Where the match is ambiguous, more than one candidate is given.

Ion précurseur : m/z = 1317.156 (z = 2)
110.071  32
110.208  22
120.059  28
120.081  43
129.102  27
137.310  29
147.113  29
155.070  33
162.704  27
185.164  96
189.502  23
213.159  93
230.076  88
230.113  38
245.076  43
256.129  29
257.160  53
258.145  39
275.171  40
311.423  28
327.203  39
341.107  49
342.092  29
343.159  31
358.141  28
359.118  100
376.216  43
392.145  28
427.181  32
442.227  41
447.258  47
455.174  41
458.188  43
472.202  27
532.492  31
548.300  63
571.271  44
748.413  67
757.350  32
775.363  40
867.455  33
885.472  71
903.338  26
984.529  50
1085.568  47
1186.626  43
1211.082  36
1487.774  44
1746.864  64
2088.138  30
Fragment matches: 147.113 [y1 +K], 275.171 [y2 +Q], 376.216 [y3 +T], 447.258 [y4 +A], 548.300 [y5 +T], 748.413 [y7 +SI], 885.472 [y8 +H], 984.529 [y9 +V], 1186.626 [y11 +TT], 1487.774 [y14 +GLM], 1211.082 [y22++], 213.159 [b2 +VI], 327.203 [b3 +N], 442.227 [b4 +D], 571.271 [b5 +E], 775.363 [b7 +FG], 129.102 [y1-H2O], 257.160 [y2-H2O], 258.145 [y2-NH3], 867.455 [y8-H2O], 757.350 [b7-H2O], 185.164 [a2], 230.076 [int(ND)], 230.113 [int(TQ)], 245.076 [int(DE)], 341.107 [int(NDE-H2O)], 343.159 [int(IND)], 359.118 [int(NDE)], 392.145 [int(DEF)], 472.202 [int(INDE)], 110.071 [imm. H], 120.081 [imm. F]
Shortlist:
  VINDEFGIEEGLMTTVHSITATQK [99%]
Mods: none; Elemental formula: C114H185N29O40S; Calculated mass: 2632.3054 Da; Bond coverage: 15 of 23; Protein match: Glyceraldehyde-3-phosphate dehydrogenase (DASC09_001690, A0AAV5QDP2)

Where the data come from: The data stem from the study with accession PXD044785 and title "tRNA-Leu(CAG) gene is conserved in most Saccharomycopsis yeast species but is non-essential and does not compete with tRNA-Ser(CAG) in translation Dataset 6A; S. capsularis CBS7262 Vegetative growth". Biological source: Saccharomycopsis capsularis. Proteins were digested with trypsin. Tandem mass spectra were obtained on Q Exactive by means of HCD fragmentation.